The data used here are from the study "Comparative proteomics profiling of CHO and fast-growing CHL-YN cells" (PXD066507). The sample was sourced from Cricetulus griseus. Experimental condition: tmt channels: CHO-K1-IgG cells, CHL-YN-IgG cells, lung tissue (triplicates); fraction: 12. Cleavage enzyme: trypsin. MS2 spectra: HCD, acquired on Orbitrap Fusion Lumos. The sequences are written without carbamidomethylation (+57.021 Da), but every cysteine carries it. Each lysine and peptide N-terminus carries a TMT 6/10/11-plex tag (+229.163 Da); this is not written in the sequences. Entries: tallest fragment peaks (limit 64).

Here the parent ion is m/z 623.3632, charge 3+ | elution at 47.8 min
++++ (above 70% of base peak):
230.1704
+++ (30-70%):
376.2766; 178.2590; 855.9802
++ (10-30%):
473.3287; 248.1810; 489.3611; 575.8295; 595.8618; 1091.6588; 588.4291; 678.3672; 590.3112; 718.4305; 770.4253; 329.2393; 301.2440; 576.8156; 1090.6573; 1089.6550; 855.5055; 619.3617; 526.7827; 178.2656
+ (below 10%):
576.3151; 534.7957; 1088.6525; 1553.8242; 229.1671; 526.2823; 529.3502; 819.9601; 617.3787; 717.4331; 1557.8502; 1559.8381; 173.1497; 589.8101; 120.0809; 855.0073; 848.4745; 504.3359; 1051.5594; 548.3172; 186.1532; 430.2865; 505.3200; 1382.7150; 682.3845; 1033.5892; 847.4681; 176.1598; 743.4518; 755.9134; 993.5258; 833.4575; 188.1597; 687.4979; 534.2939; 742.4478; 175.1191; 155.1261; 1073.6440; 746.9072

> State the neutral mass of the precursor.
1867.068 Da. Working: subtract the proton mass 1.00728 from the m/z, then multiply by 3.

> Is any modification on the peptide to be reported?
The answer is no.

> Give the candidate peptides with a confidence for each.
VSFDKDVNEK
Assignment confidence: 0.99

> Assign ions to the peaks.
  230.1704 tag ion
  376.2766 y1
  575.8295 b6++
  595.8618 y6++
  678.3672 b4
  718.4305 y4
  770.4253 y9++
  329.2393 b1
  301.2440 a1
  619.3617 y3
  120.0809 imm F
  505.3200 y2
  682.3845 b8++
  833.4575 y5
  746.9072 b9++

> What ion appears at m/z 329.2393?
The signal at m/z 329.2393 is annotated b1: the first residue (V), charge 1+.

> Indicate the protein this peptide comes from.
Signal transducer and activator of transcription (Stat1, G3I9F9), residues 362 to 371.